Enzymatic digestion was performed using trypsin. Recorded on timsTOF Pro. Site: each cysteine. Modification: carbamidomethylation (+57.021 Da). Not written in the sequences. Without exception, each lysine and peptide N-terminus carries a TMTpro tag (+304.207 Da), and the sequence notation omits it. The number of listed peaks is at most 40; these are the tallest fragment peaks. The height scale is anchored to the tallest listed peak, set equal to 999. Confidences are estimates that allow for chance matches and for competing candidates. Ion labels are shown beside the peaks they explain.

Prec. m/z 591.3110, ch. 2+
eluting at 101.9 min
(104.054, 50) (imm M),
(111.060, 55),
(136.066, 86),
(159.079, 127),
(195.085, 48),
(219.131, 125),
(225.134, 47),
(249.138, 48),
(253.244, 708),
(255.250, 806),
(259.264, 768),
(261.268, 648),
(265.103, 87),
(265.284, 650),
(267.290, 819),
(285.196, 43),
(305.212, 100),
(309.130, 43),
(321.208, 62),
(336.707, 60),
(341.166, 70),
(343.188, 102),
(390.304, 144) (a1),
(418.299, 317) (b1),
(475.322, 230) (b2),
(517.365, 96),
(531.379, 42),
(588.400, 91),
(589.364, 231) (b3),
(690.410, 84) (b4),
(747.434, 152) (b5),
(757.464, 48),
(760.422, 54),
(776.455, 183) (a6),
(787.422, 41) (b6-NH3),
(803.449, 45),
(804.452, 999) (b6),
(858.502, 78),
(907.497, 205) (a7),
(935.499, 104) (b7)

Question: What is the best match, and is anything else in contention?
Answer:
1. IGNTGGMLD	firm, 99%

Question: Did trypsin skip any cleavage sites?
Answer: Zero.